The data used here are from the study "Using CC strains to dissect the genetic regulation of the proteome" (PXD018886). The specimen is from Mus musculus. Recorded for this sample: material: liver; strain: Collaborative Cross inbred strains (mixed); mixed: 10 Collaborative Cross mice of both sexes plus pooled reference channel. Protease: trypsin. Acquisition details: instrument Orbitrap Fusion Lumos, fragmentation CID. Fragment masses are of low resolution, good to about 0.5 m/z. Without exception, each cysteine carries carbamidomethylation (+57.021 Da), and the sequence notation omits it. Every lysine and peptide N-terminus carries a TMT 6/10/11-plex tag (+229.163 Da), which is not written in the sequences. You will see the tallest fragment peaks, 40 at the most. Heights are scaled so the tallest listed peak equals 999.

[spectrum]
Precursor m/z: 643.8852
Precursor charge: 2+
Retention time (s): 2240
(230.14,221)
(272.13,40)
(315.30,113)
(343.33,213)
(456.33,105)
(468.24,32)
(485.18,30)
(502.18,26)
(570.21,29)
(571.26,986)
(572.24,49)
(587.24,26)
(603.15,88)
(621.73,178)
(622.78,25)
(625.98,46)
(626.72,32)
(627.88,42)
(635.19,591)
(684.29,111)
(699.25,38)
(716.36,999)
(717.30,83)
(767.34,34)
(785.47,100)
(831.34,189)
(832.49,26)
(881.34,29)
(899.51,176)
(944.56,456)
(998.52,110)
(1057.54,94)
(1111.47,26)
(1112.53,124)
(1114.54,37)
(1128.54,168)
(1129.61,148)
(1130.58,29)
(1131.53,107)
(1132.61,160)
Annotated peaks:
502.18	y4
603.15	y5 +T
716.36	y6 +L
831.34	y7 +D
944.56	y8 +I
343.33	b1 +I
456.33	b2 +I
571.26	b3 +D
684.29	b4 +L
785.47	b5 +T
899.51	b6 +N
998.52	b7 +V
1112.53	b8 +N
272.13	y2-NH3
485.18	y4-NH3
699.25	y6-NH3
767.34	b5-H2O
881.34	b6-H2O
315.30	a1
635.19	p-H2O(2+)
572.24	b3 iso1
717.30	y6 iso1
832.49	y7 iso1
Interpretation: IIDLTNVNR (almost certain)
PTMs: only the fixed ones | Molecular formula: C53[13C]4H100N15[15N]O17 | Matched intensity: 77% | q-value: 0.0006 | Peptide ends: one end was not made by the enzyme | Order not shown by the fragments: none